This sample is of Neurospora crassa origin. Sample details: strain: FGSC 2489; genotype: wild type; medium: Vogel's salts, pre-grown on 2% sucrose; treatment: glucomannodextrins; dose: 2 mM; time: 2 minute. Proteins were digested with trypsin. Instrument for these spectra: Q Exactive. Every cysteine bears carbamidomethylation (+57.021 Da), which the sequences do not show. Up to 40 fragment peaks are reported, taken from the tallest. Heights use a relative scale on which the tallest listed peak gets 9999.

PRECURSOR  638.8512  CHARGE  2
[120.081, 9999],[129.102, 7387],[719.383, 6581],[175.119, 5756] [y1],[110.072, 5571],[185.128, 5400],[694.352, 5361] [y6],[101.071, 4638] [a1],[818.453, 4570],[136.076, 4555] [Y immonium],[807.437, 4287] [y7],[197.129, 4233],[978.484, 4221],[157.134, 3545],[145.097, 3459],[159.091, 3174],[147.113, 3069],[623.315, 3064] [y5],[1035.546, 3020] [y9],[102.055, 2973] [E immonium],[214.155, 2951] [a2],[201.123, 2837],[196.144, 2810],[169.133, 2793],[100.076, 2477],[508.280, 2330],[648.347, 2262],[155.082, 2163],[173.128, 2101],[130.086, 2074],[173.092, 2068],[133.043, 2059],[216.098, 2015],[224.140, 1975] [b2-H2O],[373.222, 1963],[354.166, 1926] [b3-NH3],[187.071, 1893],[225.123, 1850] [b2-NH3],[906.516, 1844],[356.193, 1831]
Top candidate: QLEVLAGYVER
Est. probability: 99%
Monoisotopic mass: 1275.6823 Da | Precursor error: +4.3 ppm | Intensity explained: 30% | Cleavages seen: 5 of 10 | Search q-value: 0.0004 | Protein match: Rho GTPase activator Rga (NCU07688, V5INV2) | Species: Neurospora crassa | Observed mass: 1275.688 Da | Residues the ladder does not order: Q1-L2, E3-V4, G7-E10